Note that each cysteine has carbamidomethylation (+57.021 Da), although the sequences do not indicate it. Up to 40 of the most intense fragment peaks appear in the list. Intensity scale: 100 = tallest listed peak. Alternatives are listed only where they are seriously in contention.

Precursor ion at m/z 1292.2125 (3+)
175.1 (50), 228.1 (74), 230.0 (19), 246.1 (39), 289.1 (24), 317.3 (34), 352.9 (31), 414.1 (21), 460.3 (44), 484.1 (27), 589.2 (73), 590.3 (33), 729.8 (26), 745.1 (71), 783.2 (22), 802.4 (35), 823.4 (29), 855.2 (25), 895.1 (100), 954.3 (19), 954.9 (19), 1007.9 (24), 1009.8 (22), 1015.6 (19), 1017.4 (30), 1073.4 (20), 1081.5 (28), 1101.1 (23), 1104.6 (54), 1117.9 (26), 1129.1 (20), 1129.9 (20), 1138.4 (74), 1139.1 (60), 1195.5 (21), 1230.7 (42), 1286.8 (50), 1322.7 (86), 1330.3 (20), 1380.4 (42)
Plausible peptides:
#1 SSAAASDNDSIDAIS[Phospho]DLEEDANDGLVDRDEDEGVER	uncertain
#2 SSAAASDNDS[Phospho]IDAISDLEEDANDGLVDRDEDEGVER	outside chance
#3 SSAAAS[Phospho]DNDSIDAISDLEEDANDGLVDRDEDEGVER	outside chance
Protein's organism: Saccharomyces cerevisiae; Measured neutral mass: 3873.616 Da
Peak assignments (first sequence):
- b2 or y1, 175.1
- b3-H2O, 228.1
- b3, 246.1
- a4, 289.1
- b4, 317.3
- y6++ or b8++, 352.9
- y4, 460.3
- y5, 589.2
- y13++, 745.1
- y14++ or b9-NH3, 802.4
- y16++, 895.1
- y18-H2O++, 1007.9
- y18++, 1017.4
- y19++, 1081.5
- y9, 1104.6
- y20-H2O++, 1129.1
- y20++, 1138.4
- y21++, 1195.5

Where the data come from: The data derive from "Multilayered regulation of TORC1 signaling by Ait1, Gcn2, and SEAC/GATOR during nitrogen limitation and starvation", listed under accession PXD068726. The sample was taken from Saccharomyces cerevisiae. The proteins had been digested by trypsin. Data acquired on Orbitrap Fusion Lumos. Fragment m/z values are accurate only to about 0.5.